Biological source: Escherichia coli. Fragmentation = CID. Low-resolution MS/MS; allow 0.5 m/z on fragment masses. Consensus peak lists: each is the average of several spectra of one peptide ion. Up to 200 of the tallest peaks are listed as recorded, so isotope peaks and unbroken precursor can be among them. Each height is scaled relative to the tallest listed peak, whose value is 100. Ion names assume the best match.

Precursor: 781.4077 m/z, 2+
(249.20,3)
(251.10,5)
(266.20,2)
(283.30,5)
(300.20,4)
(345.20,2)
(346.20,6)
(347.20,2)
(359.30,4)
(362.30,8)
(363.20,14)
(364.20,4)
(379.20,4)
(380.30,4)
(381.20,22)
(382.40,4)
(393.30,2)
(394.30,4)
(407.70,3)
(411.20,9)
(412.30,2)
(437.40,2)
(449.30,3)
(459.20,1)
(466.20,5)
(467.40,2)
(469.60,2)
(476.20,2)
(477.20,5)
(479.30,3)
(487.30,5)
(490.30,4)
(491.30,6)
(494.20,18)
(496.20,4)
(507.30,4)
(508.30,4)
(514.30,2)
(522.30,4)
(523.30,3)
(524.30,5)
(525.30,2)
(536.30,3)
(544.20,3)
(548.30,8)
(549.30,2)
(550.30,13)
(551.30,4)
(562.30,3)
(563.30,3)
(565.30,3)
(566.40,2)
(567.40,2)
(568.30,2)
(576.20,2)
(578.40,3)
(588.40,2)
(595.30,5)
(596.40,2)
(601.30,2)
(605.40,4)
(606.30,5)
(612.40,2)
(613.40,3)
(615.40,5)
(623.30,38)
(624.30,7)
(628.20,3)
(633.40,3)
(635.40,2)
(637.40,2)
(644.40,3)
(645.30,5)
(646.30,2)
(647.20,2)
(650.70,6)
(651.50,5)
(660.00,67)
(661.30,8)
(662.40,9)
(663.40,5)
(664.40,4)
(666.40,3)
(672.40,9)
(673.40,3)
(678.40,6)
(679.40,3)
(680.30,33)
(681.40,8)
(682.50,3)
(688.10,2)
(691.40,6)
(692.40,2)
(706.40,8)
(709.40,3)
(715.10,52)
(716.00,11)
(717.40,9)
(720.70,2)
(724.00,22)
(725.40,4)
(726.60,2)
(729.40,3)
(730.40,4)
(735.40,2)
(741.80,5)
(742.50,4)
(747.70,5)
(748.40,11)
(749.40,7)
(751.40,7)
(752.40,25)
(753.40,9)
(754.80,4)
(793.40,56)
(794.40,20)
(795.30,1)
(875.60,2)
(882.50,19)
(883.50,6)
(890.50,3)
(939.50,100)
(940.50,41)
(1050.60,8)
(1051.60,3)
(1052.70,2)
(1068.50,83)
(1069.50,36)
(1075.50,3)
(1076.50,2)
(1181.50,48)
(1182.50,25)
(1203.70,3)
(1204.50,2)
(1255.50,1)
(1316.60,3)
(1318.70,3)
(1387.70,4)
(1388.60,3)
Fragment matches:
359.30,y3
363.20,b3-H2O
381.20,b3
382.40,b3 isotope
466.20,a4
476.20,b4-H2O
477.20,b4-NH3
487.30,y4
494.20,b4
595.30,a5
606.30,b5-NH3
615.40,y5
623.30,b5
624.30,b5 isotope
660.00,y12++
662.40,b6-H2O
672.40,y6
673.40,y6 isotope
680.30,b6
681.40,b6 isotope
715.10,y13-H2O++
724.00,y13++
752.40,y7-NH3
753.40,y7-NH3 isotope
793.40,b7
794.40,b7 isotope
882.50,y8
883.50,y8 isotope
890.50,b8
939.50,y9
940.50,y9 isotope
1050.60,y10-H2O
1068.50,y10
1069.50,y10 isotope
1075.50,b10
1076.50,b10 isotope
1181.50,y11
1182.50,y11 isotope
1316.60,b12
1318.70,y12
1387.70,b13
1388.60,b13 isotope
Call: DQHLEGLPGQQIAR (secure)
PTMs: none
Elemental formula: C66H108N22O22
Calculated mass: 1560.8009 Da
Share of listed intensity explained: 70%
Protein match: High-affinity branched-chain amino acid transport ATP-binding protein LivG (livG, P0A9S7)
Protein positions: 66-79
Taxon: Escherichia coli
Stretches of unproven order: none